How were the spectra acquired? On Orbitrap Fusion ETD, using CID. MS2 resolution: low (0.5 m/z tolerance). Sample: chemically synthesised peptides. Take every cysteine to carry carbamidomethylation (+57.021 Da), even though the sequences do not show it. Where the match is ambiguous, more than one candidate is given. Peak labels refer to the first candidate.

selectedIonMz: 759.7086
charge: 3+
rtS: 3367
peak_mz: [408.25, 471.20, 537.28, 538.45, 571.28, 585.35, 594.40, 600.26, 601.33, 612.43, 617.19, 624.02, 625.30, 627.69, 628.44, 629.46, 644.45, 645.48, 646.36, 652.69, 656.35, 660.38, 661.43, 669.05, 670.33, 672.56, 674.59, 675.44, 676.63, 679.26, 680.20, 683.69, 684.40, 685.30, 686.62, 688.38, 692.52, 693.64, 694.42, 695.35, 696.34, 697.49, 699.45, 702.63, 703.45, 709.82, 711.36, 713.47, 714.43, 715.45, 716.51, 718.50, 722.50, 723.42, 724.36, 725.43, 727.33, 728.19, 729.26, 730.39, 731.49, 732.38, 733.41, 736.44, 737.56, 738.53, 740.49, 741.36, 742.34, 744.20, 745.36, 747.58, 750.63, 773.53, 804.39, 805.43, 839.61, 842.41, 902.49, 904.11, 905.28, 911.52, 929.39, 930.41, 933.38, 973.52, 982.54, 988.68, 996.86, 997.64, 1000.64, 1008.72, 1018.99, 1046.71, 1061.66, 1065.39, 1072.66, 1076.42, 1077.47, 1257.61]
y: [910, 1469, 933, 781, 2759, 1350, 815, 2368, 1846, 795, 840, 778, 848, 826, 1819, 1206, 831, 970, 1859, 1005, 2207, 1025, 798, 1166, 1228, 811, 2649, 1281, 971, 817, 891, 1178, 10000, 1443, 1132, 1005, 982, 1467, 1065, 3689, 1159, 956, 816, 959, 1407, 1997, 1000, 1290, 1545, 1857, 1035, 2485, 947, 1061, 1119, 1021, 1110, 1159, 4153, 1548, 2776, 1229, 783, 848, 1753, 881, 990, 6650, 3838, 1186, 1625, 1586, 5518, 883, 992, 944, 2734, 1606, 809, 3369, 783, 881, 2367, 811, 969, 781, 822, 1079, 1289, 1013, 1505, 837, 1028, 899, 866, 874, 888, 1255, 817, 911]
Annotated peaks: 729.26 y5+; 904.11 b16++; 839.61 b15++; 718.50 b13++; 600.26 y4+; 929.39 y7+; 842.41 y6+; 730.39 y5+ isotope; 471.20 y3+; 1076.42 y8+; 688.38 b6+ or y11++; 1072.66 b10+; 1061.66 b18++; 1077.47 y8+ isotope; 930.41 y7+ isotope; 902.49 b8+; 973.52 b9+
Sequence: GLLTFRDVAVEFSLEEWEH (prob. 0.99)
Modified residues: none
Monoisotopic mass: 2276.1113 Da
Precursor error: -3.2 ppm
Explained intensity: 19%
Observed mass: 2276.104 Da
Termini: one end was not made by the enzyme
Residues whose order the peaks leave open: G1-V8, W17-E18